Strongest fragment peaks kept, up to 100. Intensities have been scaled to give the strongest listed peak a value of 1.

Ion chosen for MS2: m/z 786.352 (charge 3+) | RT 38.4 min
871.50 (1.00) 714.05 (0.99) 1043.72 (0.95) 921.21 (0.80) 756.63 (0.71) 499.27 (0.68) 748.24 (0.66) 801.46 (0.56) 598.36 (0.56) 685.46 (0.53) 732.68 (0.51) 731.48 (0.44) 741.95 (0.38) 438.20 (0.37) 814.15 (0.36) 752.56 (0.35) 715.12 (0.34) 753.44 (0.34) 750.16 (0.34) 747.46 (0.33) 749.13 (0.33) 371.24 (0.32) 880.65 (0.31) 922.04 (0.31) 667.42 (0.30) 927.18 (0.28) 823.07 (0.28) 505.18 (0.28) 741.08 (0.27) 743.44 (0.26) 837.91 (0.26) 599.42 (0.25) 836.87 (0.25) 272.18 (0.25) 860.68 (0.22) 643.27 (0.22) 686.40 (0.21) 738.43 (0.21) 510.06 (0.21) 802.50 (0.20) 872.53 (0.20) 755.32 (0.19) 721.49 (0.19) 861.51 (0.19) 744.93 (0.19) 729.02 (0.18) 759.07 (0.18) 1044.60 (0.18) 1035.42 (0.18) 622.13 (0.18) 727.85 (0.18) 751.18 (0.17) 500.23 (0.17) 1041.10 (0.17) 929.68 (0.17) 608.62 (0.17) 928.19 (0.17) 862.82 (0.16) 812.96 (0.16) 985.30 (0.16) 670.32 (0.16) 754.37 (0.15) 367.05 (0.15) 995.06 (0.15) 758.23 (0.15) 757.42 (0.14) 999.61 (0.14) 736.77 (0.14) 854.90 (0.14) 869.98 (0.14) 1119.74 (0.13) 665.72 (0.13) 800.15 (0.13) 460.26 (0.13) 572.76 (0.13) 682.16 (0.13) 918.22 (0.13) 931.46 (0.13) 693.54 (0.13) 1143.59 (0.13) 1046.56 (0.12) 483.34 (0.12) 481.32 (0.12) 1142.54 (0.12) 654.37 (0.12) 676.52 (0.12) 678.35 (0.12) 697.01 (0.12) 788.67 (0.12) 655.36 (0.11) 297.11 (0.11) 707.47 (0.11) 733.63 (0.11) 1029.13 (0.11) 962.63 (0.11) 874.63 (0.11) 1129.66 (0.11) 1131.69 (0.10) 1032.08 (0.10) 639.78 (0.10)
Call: [Gln->pyro-Glu]-QPAPKPEPS[Phospho]FSEY[Phospho]ASVQVPR (50%); or [Gln->pyro-Glu]-QPAPKPEPSFS[Phospho]EY[Phospho]ASVQVPR (40%); or [Gln->pyro-Glu]-QPAPKPEPS[Phospho]FS[Phospho]EYASVQVPR (5%)
From protein: Tyrosine-protein phosphatase non-receptor type substrate 1 (SIRPA, P78324)
Taxon: Homo sapiens
Neutral mass: 2356.034 Da
Annotated peaks, taking the likeliest candidate: 272.18 y2; 371.24 y3; 481.32 y4-H2O; 499.27 y4; 500.23 y4 isotope; 598.36 y5; 599.42 y5 isotope; 667.42 y6-H2O; 685.46 y6; 686.40 y6 isotope; 731.48 b7; 738.43 y7-H2O; 752.56 b13-H3PO4(2+); 801.46 b13(2+); 814.15 y13(2+); 836.87 b14(2+); 871.50 b15-H2O(2+); 880.65 b15(2+); 927.18 y15(2+); 999.61 y8; 1043.72 b18(2+); 1142.54 b10

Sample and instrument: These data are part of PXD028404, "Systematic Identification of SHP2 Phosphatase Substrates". Sample origin: Homo sapiens. Experimental condition: strain: HEK293 SHP2 knockout; material: cells; genotype: SHP2 C459S/D425A substrate-trapping mutant; treatment: EGF; extract: SHP2 substrate-trap immunoprecipitation, PolyMAC phosphopeptide enrichment. The digesting enzyme was trypsin. Spectra were acquired by CID fragmentation; the instrument was LTQ Orbitrap Velos. Fragment masses are of low resolution, good to about 0.5 m/z.